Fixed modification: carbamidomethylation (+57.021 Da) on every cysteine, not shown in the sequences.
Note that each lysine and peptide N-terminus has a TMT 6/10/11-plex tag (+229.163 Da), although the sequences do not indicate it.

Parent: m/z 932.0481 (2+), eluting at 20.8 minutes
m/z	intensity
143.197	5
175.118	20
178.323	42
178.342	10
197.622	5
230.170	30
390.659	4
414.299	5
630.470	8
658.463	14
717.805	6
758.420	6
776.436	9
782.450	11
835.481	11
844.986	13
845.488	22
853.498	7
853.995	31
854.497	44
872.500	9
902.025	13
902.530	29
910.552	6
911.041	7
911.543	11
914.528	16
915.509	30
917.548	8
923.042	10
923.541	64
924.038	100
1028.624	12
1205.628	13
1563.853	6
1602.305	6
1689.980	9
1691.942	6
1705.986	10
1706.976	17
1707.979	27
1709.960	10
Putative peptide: AKGPSESSKER (prob. 90%)
Modifications: only the fixed ones
Chemical formula: C71[13C]12H142N19[15N]3O25
Mass error: -0.7 ppm
Backbone bonds with an ion: 3 of 10
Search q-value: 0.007
Neutral mass: 1862.082 Da
Order not fixed by the main ion series: A1-K2, G3-E6, S7-E10
Peak identities:
- 175.118: y1
- 230.170: tag ion
- 630.470: a2
- 658.463: b2
- 835.481: y5
- 844.986: b10++
- 845.488: b10++ iso1
- 923.042: precursor-H2O++
- 923.541: precursor-NH3++
- 924.038: precursor-NH3++ iso1
- 1205.628: y9

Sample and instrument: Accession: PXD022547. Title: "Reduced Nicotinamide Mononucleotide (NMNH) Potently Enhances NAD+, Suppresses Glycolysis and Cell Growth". The sample comes from Homo sapiens. Recorded for this sample: material: cultured cells. Protein cleavage by trypsin. MS2 spectra: HCD, acquired on Orbitrap Fusion Lumos.